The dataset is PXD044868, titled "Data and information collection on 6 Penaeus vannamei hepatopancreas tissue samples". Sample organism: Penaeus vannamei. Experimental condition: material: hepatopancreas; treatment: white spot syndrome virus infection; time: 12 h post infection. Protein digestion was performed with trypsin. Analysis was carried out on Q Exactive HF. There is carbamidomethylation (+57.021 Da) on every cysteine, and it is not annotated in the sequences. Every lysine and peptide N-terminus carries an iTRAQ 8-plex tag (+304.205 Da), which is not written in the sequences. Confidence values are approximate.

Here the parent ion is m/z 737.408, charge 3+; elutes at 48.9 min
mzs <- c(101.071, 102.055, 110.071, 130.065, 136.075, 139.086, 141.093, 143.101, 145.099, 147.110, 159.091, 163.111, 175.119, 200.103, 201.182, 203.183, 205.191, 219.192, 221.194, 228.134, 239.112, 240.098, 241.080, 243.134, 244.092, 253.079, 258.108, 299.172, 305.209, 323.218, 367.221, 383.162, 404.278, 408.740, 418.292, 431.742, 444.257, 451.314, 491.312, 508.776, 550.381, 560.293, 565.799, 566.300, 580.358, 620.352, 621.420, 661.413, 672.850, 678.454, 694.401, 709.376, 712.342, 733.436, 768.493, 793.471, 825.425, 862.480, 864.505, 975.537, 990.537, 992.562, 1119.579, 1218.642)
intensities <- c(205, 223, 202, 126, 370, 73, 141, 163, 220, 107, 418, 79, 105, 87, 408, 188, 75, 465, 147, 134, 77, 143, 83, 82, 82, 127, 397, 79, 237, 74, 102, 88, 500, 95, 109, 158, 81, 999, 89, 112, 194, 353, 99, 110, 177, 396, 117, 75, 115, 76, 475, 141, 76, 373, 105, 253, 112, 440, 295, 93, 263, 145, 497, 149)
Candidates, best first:
1) VSELEQEVQAVNEK - 0.99
Molecular formula: C81[13C]14H160N24[15N]2O33
Share of listed intensity explained: 53%
Bond coverage: 13 of 13
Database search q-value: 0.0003
Protein match: Putative ribosome-binding protein 1 isoform X4 (C7M84_002150, A0A3R7N799)
Residues: 89-102
Taxon: Penaeus vannamei
Precursor neutral mass: 2209.202 Da
Order not shown by the fragments: none
Fragment annotation: y1 +K 451.314; y2 +E 580.358; y3 +N 694.401; y4 +V 793.471; y5 +A 864.505; y6 +Q 992.562; b1 +V 404.278; b2 +S 491.312; b3 +E 620.352; b4 +L 733.436; b5 +E 862.480; b6 +Q 990.537; b7 +E 1119.579; b8 +V 1218.642; y6-NH3 975.537; int(QA) 200.103; int(VQ) 228.134; int(EQ-H2O) 240.098; int(EL) 243.134; int(NE) 244.092; int(EQ) 258.108; int(VQA) 299.172; immonium Q 101.071; immonium E 102.055; cleaved tag 305.209